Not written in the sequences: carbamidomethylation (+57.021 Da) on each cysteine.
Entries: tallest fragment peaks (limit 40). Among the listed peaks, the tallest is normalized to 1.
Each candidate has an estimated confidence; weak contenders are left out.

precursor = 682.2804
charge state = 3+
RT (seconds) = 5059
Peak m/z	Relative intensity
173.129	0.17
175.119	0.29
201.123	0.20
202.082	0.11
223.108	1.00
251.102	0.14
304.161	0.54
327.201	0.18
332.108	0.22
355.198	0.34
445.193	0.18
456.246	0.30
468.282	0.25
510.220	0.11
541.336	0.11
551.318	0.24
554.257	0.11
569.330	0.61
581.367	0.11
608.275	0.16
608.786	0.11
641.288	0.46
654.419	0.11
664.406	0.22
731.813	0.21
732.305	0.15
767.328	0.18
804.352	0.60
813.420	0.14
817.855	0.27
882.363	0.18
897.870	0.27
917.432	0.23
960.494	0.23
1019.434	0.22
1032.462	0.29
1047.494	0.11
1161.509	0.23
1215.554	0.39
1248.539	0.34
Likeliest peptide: SYCTASCPVHNYWDER
Match confidence: confident
Other contenders: -
Intensity explained: 37%; Bonds covered: 8 of 15; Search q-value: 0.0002; Protein: Heterodisulfide reductase subunit C (hdrC, O66717); Location: 67-82; Organism: Aquifex aeolicus; Neutral mass: 2043.819 Da; Specificity: one end was not made by the enzyme; Residues whose order the peaks leave open: S1-Y2, S6-C7, P8-V9, H10-D14
Marked peaks:
| m/z | ion |
|---|---|
| 175.119 | y1 |
| 304.161 | y2 |
| 1019.434 | y7 |
| 510.220 | y7^2+ |
| 1215.554 | y9 |
| 608.275 | y9^2+ |
| 731.813 | y11^2+ |
| 767.328 | y12^2+ |
| 817.855 | y13^2+ |
| 897.870 | y14^2+ |
| 251.102 | b2 |
| 223.108 | a2 |

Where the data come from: Organism of origin: Aquifex aeolicus. Proteins were digested with trypsin. Instrument: Q Exactive, HCD.